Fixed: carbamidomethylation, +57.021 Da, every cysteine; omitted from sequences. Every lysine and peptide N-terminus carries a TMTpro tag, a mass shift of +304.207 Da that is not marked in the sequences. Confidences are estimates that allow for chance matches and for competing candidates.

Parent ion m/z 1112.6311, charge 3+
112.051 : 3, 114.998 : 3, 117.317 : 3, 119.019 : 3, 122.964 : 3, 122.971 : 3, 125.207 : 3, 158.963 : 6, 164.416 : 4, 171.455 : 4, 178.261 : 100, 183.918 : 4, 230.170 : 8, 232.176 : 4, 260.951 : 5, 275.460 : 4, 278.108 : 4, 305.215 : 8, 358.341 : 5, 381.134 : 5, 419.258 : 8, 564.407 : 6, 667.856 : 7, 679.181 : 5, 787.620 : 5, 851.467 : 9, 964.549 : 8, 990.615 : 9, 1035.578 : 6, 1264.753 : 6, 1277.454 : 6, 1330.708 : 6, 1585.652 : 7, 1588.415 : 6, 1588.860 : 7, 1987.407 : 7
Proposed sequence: NTMSLLAANNLLAGLRGEAMPSELKL
Match confidence: low
Lower-ranked matches: nothing close
Fragment assignments: 305.215: whole tag; 419.258: b1; 564.407: y2; 851.467: b5; 964.549: b6; 990.615: y6; 1035.578: b7

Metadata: This one is from Mus musculus. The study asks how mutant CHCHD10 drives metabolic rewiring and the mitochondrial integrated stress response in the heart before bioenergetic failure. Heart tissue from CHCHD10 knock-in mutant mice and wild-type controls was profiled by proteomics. Cleavage enzyme: trypsin. The instrument in this experiment was Orbitrap Fusion Lumos; ions were fragmented by HCD.